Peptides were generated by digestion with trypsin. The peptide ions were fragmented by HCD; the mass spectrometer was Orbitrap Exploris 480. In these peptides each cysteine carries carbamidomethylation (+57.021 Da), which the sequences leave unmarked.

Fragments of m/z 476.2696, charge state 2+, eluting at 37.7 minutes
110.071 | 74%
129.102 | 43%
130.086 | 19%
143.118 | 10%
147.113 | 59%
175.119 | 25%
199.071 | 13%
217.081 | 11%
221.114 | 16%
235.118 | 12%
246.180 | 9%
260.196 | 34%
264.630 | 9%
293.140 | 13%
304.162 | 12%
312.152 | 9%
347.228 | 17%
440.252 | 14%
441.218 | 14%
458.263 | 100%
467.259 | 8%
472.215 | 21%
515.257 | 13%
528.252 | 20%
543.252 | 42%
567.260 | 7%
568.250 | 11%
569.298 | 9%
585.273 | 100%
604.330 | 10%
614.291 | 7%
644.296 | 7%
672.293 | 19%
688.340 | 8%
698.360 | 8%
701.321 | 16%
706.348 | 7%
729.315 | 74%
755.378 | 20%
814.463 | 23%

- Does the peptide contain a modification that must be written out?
  No, none to report.

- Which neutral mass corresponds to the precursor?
  950.525 Da, found by subtracting 1.00728 from the m/z and multiplying the difference by 2.

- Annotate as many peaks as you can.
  [(110.071, "Imm-H"), (129.102, "y1-H2O"), (130.086, "y1-NH3"), (147.113, "y1"), (235.118, "b2"), (246.180, "y2"), (440.252, "int. PLTQ"), (467.259, "precursor-H2O++"), (604.330, "y5"), (688.340, "b6-H2O"), (706.348, "b6"), (814.463, "y7")]

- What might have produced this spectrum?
    HPLTQEVK (confidence 0.90)
Probable co-eluting peptide: DREAAEGLGSHER, charge 3, m/z 476.23; its peaks: y1 175.119, y2 304.162, y3 441.218, b4 472.215, y4 528.252, b5 543.252, y5 585.273, b6 672.293, y6 698.360, b7 729.315, y7 755.378